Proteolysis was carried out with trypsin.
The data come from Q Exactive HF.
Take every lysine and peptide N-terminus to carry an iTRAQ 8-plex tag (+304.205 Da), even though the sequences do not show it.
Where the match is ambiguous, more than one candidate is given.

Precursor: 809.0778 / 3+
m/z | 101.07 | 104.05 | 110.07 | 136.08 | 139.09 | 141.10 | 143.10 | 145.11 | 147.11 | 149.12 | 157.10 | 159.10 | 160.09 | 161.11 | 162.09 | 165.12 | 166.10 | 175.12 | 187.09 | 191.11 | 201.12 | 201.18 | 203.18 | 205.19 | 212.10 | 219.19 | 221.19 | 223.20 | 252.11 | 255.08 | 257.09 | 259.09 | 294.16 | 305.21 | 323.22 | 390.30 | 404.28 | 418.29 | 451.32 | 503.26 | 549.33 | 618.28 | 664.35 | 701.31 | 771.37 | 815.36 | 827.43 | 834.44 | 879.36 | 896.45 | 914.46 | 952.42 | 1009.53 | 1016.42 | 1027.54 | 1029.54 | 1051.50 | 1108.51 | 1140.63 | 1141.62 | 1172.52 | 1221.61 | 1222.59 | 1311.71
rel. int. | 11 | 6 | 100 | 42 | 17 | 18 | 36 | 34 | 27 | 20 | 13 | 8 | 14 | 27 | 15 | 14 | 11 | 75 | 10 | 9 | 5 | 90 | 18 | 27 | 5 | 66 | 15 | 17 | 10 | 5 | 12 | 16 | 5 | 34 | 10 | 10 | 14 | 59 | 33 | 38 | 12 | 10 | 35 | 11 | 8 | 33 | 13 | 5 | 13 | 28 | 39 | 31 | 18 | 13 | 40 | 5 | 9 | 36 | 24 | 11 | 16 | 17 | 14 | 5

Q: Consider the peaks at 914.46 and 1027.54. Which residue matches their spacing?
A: Observed difference: 113.08. Matching residue: leucine or isoleucine (L/I). Residue mass: 113.08.

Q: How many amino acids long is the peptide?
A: 18 amino acid residues.

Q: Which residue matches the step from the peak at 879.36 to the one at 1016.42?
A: The difference is 137.06, which corresponds to histidine (H), residue mass 137.06.

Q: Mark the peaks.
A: y1 +R 175.12, y4 +QAE 503.26, y5 +D 618.28, y7 +NM(ox) 879.36, y8 +H 1016.42, y10 +GV 1172.52, b1 +I 418.29, b2 +M 549.33, b3 +D 664.35, b4 +Y 827.43, b5 +S 914.46, b6 +L 1027.54, b7 +L 1140.63, y7-CH4SO 815.36, y8-CH4SO 952.42, y10-CH4SO 1108.51, b5-H2O 896.45, b6-H2O 1009.53, a1 390.30, internal-GV 157.10, internal-SL 201.12, internal-HN 252.11, internal-GVH 294.16, imm Q 101.07, imm M 104.05, imm H 110.07, imm Y 136.08, tag ion 305.21

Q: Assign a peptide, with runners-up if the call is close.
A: IMDYSLLLGVHNM(ox)DQAER (0.99)

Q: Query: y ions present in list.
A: y1, y4, y5, y7, y8 and y10.